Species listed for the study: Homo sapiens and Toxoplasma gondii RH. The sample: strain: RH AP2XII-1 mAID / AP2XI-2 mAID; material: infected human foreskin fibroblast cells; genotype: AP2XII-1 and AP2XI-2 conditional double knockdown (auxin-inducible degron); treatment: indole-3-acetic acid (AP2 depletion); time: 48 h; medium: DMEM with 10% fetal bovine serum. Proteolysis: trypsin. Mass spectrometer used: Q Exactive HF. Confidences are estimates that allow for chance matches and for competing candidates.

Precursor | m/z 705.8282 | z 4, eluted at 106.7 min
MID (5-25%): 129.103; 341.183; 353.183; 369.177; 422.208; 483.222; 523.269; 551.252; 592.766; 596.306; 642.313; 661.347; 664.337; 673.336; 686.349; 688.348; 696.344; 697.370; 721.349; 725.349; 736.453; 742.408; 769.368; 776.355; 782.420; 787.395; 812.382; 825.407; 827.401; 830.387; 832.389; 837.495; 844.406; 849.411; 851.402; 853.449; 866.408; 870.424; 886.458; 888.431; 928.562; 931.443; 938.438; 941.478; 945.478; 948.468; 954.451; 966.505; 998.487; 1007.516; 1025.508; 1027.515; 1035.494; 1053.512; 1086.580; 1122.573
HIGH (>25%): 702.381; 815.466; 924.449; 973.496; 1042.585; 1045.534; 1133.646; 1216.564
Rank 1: GEKPTETSESSDVEKYEPYLEGMSK - probable, 90%
Modifications: none
Molecular formula: C120H186N28O48S
Precursor error: +5.0 ppm
Bond coverage: 11 of 24
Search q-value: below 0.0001
Measured neutral mass: 2819.284 Da
Fragment annotation:
y1-18 129.103
y4 422.208
y5 551.252
b6 642.313
y6 664.337
b7-18 725.349
b8-18 812.382
y7 827.401
b8 830.387
y14^2+ 844.406
y8 924.449
y16^2+ 931.443
y9-18 1035.494
y9 1053.512
y10 1216.564